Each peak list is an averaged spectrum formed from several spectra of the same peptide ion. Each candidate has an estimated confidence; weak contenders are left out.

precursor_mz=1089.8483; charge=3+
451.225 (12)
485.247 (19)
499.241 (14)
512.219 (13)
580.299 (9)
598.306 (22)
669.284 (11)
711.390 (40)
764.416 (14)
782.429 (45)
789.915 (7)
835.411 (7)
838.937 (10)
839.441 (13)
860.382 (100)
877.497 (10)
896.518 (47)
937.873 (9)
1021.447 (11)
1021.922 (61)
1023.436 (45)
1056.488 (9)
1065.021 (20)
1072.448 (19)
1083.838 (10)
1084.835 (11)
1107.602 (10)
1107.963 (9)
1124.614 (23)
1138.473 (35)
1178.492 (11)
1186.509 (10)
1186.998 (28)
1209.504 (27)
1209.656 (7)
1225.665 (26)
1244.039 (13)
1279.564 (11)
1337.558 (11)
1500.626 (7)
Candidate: ATGPATVLAIGTATPAN(deam)C(cam)VYQADYPDYYFR (prob. 0.99)
Theoretical neutral mass: 3266.5230 Da
Bonds covered: 16 of 29
Order taken from the database: A1-T6, G11-T12, P15-A16, N17-V19, P25-Y27, Y28-R30
Peak labels: 860.382 y6, 1021.922 y16^2, 782.429 b9, 1023.436 y7, 711.390 b8, 1138.473 y8, 1186.998 y20^2, 1209.504 y9, 1225.665 b14, 1124.614 b13, 598.306 b7, 1072.448 y17^2, 485.247 y3, 764.416 b9-H2O, 499.241 b6, 512.219 y7^2, 1178.492 y20-NH3^2, 669.284 y10^2, 1337.558 y10, 1083.838 parent-H2O^3, 877.497 b10-H2O, 580.299 b7-H2O, 937.873 y14^2, 1107.963 y18^2, 1500.626 y11

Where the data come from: The sample derives from Zea mays. Fragmentation technique: CID.